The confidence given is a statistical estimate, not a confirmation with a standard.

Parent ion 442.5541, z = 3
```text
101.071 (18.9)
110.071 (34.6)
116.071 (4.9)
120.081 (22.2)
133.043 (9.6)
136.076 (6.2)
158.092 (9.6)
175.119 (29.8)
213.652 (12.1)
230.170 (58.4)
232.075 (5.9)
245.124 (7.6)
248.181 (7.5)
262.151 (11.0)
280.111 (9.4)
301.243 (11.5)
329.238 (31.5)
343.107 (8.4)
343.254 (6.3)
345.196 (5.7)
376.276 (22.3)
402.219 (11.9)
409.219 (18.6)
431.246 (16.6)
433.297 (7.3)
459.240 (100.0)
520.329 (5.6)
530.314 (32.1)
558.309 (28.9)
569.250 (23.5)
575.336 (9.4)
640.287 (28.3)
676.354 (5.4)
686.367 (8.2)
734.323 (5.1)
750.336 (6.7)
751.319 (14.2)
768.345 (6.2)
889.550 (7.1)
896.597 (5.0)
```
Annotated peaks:
175.119 y1
262.151 y2
409.219 y3
569.250 y4
640.287 y5
768.345 y6
345.196 b1
402.219 b2
459.240 b3
558.309 b4
686.367 b5
158.092 y1-NH3
245.124 y2-NH3
750.336 y6-H2O
751.319 y6-NH3
431.246 a3
530.314 a4
232.075 int. AC(+57.02)
101.071 imm Q
120.081 imm F
133.043 imm C(cam)
230.170 cleaved tag
Plausible peptides:
1. (+229.16)-DGGVQAC(+57.02)FSR, probability 0.99
Theoretical neutral mass: 1324.6397 Da; Error: +0.6 ppm; Bonds covered: 9 of 9; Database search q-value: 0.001; Source protein: Guanine nucleotide-binding protein G(i) subunit alpha-3 (GNAI3, P08754); Location: 133-142; Observed mass: 1324.640 Da

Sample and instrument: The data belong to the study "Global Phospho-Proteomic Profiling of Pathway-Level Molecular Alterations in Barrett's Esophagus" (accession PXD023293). The sample was taken from Homo sapiens. Sample details: material: esophageal biopsy; multiplexed: Barrett's esophagus, paired adjacent normal and non-Barrett's control biopsies. Protease for the digest: trypsin. These spectra were measured on Q Exactive HF-X. Fragment peaks have been charge-reduced to 1+ wherever their charge could be determined.